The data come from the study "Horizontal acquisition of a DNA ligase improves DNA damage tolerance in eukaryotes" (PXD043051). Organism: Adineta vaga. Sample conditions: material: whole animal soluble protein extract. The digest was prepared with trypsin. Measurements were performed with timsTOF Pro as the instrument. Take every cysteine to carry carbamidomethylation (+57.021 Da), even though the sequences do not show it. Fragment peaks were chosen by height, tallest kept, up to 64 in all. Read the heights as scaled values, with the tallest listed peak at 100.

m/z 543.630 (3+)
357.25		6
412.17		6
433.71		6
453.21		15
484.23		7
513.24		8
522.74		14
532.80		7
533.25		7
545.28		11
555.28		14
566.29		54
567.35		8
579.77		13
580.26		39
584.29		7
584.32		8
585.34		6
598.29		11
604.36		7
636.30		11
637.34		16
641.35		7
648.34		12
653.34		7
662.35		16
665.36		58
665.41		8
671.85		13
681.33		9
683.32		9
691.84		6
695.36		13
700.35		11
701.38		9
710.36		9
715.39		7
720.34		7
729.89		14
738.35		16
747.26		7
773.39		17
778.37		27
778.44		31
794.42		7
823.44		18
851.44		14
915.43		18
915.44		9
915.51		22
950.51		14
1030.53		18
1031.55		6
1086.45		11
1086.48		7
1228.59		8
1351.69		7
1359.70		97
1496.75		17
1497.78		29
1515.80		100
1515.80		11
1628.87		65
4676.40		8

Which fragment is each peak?
453.21 → y3 +YDR
566.29 → y4 +L
665.36 → y5 +V
778.44 → y6 +I
915.51 → y7 +H
1030.53 → y8 +D
1359.70 → y11 +SNK
729.89 → y12++ +V
1515.80 → y13 +G
851.44 → b8
648.34 → y5-NH3
1497.78 → y13-H2O
823.44 → a8
1628.87 → precursor

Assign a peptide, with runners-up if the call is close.
LGVSNKDHIVLYDR [high, 99%]

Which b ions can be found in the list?
b8.

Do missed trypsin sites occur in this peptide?
Yes, 1; the enzyme did not cut after K6.